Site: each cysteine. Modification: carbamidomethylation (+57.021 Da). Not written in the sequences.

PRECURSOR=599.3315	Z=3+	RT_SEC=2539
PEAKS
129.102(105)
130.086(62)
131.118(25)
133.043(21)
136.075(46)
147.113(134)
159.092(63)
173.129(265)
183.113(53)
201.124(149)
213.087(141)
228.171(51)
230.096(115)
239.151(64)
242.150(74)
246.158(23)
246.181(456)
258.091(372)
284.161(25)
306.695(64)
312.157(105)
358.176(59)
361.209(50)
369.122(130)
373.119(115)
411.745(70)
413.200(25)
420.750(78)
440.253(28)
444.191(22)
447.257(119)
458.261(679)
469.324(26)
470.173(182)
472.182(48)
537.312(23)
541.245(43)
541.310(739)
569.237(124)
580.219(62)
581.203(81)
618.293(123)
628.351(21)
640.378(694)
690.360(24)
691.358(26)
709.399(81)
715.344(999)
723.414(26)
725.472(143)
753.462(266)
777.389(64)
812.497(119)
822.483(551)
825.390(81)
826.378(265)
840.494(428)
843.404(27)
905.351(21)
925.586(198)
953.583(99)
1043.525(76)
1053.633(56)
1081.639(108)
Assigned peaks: 147.113 = y1 +K, 246.181 = y2 +V, 361.209 = y3 +D, 458.261 = y4 +P, 618.293 = y5 +C, 715.344 = y6 +P, 358.176 = y6++, 843.404 = y7 +Q, 1043.525 = y9 +SI, 541.310 = b5, 640.378 = b6 +V, 753.462 = b7 +I, 840.494 = b8 +S, 420.750 = b8++, 953.583 = b9 +I, 1081.639 = b10 +Q, 129.102 = y1-H2O, 130.086 = y1-NH3, 228.171 = y2-H2O, 440.253 = y4-H2O, 825.390 = y7-H2O, 826.378 = y7-NH3, 413.200 = y7-H2O++, 239.151 = b2-NH3, 822.483 = b8-H2O, 411.745 = b8-H2O++, 725.472 = a7, 812.497 = a8, 925.586 = a9, 173.129 = IS-CO internal, 183.113 = IS-H2O internal, 201.124 = IS internal, 213.087 = PD internal, 230.096 = PC-CO internal, 242.150 = IQ internal, 258.091 = PC internal, 312.157 = PDV internal, 373.119 = CPD internal, 470.173 = PCPD internal, 569.237 = PCPDV internal, 133.043 = C(cam) immonium
Best match: VRLGDVISIQPCPDVK, probability 99%
PTMs: only the fixed ones
Formula: C78H134N22O24S
Share of listed intensity explained: 88%
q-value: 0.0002
Species: Mus musculus
Measured neutral mass: 1794.973 Da

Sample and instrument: This sample is of Mus musculus origin. The sample: strain: GAN-KP gastric cancer cells; material: extracellular vesicles from conditioned medium. Digestion: trypsin. Note that the instrument was Q Exactive.